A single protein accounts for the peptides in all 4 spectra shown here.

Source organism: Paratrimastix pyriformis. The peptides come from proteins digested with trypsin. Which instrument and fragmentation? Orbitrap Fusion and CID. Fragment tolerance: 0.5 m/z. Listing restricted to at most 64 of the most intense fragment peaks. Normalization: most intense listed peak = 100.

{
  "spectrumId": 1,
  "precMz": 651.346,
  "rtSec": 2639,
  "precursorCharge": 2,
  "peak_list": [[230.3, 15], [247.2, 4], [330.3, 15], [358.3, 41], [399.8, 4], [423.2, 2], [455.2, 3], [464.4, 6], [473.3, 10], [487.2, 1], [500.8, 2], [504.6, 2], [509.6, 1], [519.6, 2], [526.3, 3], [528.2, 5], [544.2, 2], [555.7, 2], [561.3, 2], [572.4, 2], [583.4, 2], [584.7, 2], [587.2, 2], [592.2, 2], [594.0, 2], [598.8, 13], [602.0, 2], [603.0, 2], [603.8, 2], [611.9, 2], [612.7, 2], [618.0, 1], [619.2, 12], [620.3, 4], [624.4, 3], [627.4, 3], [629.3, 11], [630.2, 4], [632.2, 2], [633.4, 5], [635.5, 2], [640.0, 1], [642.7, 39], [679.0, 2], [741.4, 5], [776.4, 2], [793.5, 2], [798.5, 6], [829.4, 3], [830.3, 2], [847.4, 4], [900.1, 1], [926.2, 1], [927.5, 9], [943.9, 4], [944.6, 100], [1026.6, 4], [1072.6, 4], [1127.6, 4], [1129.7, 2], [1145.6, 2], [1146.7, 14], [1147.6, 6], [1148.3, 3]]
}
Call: [TMT6plex]-QPATNGPMTR
Assignment confidence: almost certain
Alternatives: none close
Assigned peaks:
561.3: y5
776.4: y7
847.4: y8
944.6: y9
358.3: b1
455.2: b2
526.3: b3
627.4: b4
741.4: b5
798.5: b6
1026.6: b8
1127.6: b9
829.4: y8-H2O
927.5: y9-NH3
330.3: a1
642.7: parent-H2O^2

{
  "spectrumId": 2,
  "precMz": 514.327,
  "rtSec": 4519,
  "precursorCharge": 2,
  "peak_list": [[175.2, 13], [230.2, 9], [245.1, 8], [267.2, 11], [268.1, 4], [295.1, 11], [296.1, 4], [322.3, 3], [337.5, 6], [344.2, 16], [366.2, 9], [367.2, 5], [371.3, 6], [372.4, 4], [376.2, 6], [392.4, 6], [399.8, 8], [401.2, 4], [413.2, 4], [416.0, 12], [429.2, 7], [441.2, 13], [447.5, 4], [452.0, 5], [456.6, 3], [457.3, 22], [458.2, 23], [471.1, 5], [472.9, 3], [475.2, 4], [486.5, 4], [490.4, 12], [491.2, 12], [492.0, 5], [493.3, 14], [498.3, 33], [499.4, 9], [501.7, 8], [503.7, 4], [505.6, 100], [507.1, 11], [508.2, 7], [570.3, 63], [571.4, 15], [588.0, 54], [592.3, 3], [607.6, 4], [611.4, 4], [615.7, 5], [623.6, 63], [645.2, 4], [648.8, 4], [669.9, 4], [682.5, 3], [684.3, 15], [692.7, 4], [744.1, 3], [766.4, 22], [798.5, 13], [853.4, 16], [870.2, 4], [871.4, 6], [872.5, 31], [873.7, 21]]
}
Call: [TMT6plex]-NLLPVSR
Assignment confidence: highly likely
Alternatives: none close
Assigned peaks:
175.2: y1
458.2: y4
684.3: y6
344.2: b1
457.3: b2
570.3: b3
766.4: b5
853.4: b6
245.1: y2-NH3
441.2: y4-NH3
429.2: a2
505.6: parent-H2O^2

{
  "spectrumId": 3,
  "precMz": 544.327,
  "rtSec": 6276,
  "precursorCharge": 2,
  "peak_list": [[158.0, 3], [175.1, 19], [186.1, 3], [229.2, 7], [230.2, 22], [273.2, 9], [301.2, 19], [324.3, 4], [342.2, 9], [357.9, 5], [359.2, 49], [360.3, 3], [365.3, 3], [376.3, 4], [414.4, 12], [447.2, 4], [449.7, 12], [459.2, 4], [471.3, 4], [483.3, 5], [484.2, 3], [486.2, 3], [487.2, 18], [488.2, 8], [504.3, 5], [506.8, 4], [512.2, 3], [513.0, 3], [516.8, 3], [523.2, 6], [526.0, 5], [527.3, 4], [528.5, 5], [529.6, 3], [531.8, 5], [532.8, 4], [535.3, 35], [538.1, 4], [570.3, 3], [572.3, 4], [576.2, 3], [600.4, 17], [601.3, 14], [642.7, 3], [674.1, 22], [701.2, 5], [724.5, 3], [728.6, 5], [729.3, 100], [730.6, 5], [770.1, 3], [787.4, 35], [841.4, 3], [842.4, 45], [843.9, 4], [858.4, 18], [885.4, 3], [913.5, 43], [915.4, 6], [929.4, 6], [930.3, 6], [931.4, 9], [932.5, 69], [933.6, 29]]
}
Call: [TMT6plex]-AWLELAR
Assignment confidence: almost certain
Alternatives: none close
Assigned peaks:
175.1: y1
359.2: y3
601.3: y5
787.4: y6
301.2: b1
487.2: b2
600.4: b3
729.3: b4
842.4: b5
913.5: b6
158.0: y1-NH3
229.2: y2-NH3
342.2: y3-NH3
471.3: y4-NH3
273.2: a1
572.3: a3
535.3: parent-H2O^2
360.3: y3 iso1

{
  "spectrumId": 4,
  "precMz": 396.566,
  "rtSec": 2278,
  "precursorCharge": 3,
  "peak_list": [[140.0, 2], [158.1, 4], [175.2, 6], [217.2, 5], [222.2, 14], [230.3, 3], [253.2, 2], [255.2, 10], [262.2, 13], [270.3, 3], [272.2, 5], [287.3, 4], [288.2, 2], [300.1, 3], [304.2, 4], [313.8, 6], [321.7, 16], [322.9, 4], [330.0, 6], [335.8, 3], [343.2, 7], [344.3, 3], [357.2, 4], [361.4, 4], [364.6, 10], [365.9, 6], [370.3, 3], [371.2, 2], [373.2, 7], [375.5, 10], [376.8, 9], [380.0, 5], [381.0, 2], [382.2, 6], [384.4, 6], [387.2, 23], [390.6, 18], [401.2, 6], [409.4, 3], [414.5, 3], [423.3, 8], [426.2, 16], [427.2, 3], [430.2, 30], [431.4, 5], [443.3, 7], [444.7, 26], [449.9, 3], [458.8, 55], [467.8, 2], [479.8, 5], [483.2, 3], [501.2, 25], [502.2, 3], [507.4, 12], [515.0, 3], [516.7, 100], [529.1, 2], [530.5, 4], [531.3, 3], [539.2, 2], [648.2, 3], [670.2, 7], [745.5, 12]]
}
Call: [TMT6plex]-GRPFASAPR
Assignment confidence: almost certain
Alternatives: none close
Assigned peaks:
175.2: y1
272.2: y2
343.2: y3
430.2: y4
501.2: y5
745.5: y7
373.2: y7^2
287.3: b1
443.3: b2
222.2: b2^2
423.3: b6^2
458.8: b7^2
507.4: b8^2
158.1: y1-NH3
255.2: y2-NH3
426.2: b2-NH3
390.6: parent-H2O^3
427.2: b2-NH3 iso1
431.4: y4 iso1
502.2: y5 iso1

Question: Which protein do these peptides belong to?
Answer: Dead deah box helicase (PAPYR_3135, A0ABQ8UQE9).